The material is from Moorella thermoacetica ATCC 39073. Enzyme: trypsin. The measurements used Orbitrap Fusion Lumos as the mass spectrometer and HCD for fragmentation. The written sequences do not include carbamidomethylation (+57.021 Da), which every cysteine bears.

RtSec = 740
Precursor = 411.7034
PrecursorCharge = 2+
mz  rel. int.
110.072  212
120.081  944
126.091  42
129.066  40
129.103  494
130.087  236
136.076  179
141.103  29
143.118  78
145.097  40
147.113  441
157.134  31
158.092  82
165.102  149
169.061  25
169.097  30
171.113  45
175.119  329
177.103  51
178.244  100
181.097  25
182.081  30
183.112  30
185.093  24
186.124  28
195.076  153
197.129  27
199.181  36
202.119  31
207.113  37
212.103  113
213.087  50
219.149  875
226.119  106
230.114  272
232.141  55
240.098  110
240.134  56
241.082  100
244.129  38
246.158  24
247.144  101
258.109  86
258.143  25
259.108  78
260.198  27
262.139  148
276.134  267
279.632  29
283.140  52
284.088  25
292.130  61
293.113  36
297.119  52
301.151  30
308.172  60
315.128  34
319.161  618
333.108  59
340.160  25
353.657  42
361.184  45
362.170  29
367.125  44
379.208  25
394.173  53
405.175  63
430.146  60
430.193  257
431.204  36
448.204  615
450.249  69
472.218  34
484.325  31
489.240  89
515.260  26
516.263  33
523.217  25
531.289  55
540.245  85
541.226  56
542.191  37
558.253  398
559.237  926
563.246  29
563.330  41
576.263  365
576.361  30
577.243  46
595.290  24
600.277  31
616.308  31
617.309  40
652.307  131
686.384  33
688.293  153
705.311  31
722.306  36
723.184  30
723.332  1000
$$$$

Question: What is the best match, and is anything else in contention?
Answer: {"VFQEGDK": "99%"}

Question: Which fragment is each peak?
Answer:
120.081,immonium F
129.103,y1-H2O
130.087,y1-NH3
147.113,y1
219.149,a2
230.114,internal QE-CO
240.098,internal QE-H2O
244.129,y2-H2O
247.144,b2
258.109,internal QE
262.139,y2
276.134,internal FQ
279.632,y5-H2O++
297.119,internal QEG-H2O
301.151,y3-H2O
315.128,internal QEG
319.161,y3
353.657,y6-NH3++
362.170,y6++
405.175,internal FQE
430.193,y4-H2O
448.204,y4
558.253,y5-H2O
559.237,y5-NH3
576.263,y5
723.332,y6

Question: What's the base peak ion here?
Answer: The peak at m/z 723.332 is the ion y6, which here means the last 6 residues (FQEGDK), charge 1+.

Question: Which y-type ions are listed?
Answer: y1, y2, y3, y4, y5 and y6.

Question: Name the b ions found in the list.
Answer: b2.

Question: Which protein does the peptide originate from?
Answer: Heterodisulfide reductase subunit (Moth_0811, Q2RKB0), residues 463 to 469 (other genes whose proteins hold it: 2).